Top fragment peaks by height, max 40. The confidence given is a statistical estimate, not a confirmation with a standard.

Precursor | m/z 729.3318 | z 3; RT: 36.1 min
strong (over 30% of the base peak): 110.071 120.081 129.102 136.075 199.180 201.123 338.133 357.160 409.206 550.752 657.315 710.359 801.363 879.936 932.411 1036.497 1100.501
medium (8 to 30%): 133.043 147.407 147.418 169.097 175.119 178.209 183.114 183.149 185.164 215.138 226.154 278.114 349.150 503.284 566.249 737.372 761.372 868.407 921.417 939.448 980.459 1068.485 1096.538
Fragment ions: 175.119: y1, 657.315: y5, 801.363: y7, 932.411: y8, 1100.501: y10, 550.752: y10^2, 737.372: y7-64, 868.407: y8-64, 939.448: y9-64, 1036.497: y10-64, 338.133: b3-17, 566.249: b5-17, 761.372: b7-18, 921.417: b8-18, 1068.485: b9-18, 169.097: int. PA, 357.160: int. PVC[Carbamidomethyl], 110.071: imm(H), 120.081: imm(F), 133.043: imm(C(cam))
Peptide candidates:
1. QPEVEPVC[Carbamidomethyl]FPAMGSPTM[Oxidation]HR (90%)
Mods: carbamidomethylation on C8 and oxidation on M17
Formula: C93H144N26O29S3
Mass error: -0.9 ppm
Matched intensity: 58%
Bonds covered: 5 of 18
Neutral mass: 2184.974 Da

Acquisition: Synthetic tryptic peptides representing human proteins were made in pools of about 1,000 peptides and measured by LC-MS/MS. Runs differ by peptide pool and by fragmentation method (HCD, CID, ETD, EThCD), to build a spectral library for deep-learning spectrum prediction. The sample: run type: standard; material: synthetic tryptic peptide pool. The fragmentation method was HCD, and the measurements were made on Orbitrap Fusion ETD. These are synthetic peptides, not a digest.